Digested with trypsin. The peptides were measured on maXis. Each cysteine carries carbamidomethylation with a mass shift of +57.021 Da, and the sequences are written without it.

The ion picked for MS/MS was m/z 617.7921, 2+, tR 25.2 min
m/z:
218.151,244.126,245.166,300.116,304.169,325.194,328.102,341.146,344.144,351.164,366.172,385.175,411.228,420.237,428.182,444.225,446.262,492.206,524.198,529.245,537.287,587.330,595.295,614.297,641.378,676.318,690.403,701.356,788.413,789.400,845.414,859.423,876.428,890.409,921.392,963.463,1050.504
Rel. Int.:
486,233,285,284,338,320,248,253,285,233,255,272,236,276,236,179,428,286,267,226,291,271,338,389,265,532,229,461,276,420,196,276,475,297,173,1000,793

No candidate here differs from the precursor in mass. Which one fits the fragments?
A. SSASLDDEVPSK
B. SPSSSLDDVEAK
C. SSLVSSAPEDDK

Best fit: B
For the b and y ions, the match counts are 0 for A, 7 for B and 0 for C.

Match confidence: 0.99
Interpreted peaks:
| m/z | ion |
|---|---|
| 963.46 | y9 |
| 1050.50 | y10 |
| 676.32 | y6 |
| 218.15 | y2 |
| 876.43 | y8 |
| 446.26 | y4 |
| 789.40 | y7 |
| 344.14 | internal LDD |
| 341.15 | b4-H2O |
| 428.18 | b5-H2O |
| 244.13 | a3 |